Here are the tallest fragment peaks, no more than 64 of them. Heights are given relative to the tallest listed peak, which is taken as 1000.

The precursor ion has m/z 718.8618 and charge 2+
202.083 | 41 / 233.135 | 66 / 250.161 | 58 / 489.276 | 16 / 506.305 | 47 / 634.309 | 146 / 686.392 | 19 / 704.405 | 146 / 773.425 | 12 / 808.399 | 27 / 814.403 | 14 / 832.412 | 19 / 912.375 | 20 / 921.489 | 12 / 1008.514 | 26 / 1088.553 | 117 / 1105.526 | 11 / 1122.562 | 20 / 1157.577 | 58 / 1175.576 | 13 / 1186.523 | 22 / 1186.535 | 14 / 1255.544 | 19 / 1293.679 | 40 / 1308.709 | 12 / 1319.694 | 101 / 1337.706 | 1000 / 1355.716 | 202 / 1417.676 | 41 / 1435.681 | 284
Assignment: SNLNSLDEQEGVK(+4) (probable, 90%)
Elemental formula: C58H93[2H]4N17O25
Monoisotopic mass: 1435.7093 Da
Precursor error: -0.1 ppm
Matched intensity: 5%
Protein match: Gamma-glutamylcyclotransferase (GGCT, O75223)
Residues: 89-101
Protein's organism: Homo sapiens
Neutral mass: 1435.709 Da
Residues the ladder does not order: S1-N2, D7-K13
Fragment ions:
  202.083 b2
  808.399 y7
  921.489 y8
  1008.514 y9
  1105.526 y10-NH3
  1122.562 y10

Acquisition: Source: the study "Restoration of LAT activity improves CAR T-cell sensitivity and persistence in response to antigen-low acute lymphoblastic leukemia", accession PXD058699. The biological material was derived from Homo sapiens. Cleavage enzyme: trypsin. Spectrometer: Q Exactive HF-X. Fragment m/z values are singly charged equivalents where a charge could be assigned, and as recorded otherwise.